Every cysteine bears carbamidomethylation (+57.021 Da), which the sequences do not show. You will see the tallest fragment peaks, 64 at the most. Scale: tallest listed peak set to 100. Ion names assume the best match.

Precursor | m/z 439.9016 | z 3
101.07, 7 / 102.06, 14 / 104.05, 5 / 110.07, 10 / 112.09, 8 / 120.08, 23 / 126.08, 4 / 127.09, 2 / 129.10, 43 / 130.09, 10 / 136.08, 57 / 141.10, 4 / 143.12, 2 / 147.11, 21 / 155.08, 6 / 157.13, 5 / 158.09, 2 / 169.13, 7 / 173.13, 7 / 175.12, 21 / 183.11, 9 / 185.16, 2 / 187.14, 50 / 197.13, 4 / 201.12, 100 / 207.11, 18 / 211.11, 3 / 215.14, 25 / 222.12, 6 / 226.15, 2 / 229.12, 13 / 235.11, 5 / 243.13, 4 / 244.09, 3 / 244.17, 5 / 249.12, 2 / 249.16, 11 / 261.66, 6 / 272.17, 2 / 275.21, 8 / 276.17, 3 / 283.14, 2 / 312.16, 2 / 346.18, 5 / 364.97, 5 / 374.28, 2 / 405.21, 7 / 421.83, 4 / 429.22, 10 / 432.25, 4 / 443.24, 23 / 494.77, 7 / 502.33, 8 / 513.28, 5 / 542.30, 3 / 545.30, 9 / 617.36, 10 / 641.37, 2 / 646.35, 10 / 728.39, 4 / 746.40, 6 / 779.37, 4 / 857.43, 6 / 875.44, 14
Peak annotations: 147.11: y1 +K, 275.21: y2 +K, 374.28: y3 +V, 502.33: y4 +Q, 617.36: y5 +N[Deamidated], 746.40: y6 +E, 875.44: y7 +E, 494.77: y8^2 +L, 545.30: y9^2 +T, 229.12: b2 +DL, 129.10: y1-18, 130.09: y1-17, 728.39: y6-18, 857.43: y7-18, 429.22: y7-18^2, 211.11: b2-18, 312.16: b3-18, 201.12: a2, 101.07: imm(Q), 102.06: imm(E)
Proposed peptides:
* DLTLEEN[Deamidated]QVKK [98%]
Modified residues: deamidation on N7 | Calculated monoisotopic mass: 1316.6824 Da | Precursor mass error: +0.5 ppm | Matched intensity: 43% | Precursor neutral mass: 1316.683 Da

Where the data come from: Sample from Homo sapiens. The sample: strain: primary erythroid progenitor (CFU-E) cells; material: whole cell lysate; clinical group: healthy donor; treatment: unstimulated, growth factor deprived; method: label-free LC-MS/MS, Q Exactive. The protease used was trypsin. Spectra were acquired by HCD fragmentation.